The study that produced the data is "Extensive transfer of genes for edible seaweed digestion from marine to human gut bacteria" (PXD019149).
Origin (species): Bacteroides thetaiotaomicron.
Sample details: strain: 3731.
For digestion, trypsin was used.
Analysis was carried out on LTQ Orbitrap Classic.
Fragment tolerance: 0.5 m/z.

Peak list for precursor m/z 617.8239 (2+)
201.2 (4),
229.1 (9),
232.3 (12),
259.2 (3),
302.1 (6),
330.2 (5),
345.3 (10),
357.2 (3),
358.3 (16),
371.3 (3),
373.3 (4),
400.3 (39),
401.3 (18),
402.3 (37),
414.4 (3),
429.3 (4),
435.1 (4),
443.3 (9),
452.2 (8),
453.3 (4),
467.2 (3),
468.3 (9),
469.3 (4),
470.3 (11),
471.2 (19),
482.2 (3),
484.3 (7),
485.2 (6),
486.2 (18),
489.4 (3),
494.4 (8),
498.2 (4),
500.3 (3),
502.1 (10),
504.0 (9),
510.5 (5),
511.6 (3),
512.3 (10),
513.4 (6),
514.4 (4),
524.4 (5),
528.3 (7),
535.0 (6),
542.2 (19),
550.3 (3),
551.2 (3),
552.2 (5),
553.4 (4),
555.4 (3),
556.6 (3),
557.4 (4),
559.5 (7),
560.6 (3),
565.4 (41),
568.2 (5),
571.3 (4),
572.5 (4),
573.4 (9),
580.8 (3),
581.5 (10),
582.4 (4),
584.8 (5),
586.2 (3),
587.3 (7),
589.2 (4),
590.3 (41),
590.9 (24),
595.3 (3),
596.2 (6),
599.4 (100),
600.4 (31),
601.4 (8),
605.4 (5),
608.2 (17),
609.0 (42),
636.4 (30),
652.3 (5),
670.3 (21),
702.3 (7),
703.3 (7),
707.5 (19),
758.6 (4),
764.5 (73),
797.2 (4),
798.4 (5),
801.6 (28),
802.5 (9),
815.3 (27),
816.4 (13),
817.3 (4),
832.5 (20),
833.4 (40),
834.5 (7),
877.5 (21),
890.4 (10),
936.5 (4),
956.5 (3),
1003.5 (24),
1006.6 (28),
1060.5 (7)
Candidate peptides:
* VEEIGAAYGIGR	confident, 99%
Mods: none
Formula: C54H87N15O18
Calculated mass: 1233.6354 Da
Share of listed intensity explained: 53%
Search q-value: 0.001
Order not shown by the fragments: V1-E2
Peak identities: y2 +GR at 232.3, y3 +I at 345.3, y4 +G at 402.3, y5 +Y at 565.4, y6 +A at 636.4, y7 +A at 707.5, y8 +G at 764.5, y9 +I at 877.5, y10 +E at 1006.6, y10²⁺ at 504.0, b2 +VE at 229.1, b3 +E at 358.3, b4 +I at 471.2, b5 +G at 528.3, b6 +A at 599.4, b7 +A at 670.3, b8 +Y at 833.4, b9 +G at 890.4, b10 +I at 1003.5, b11 +G at 1060.5, b7-H2O at 652.3, a2 at 201.2, a3 at 330.2, a4 at 443.3, a5 at 500.3, a6 at 571.3, precursor-H2O²⁺ at 609.0, b6 M+1 at 600.4, b8 M+1 at 834.5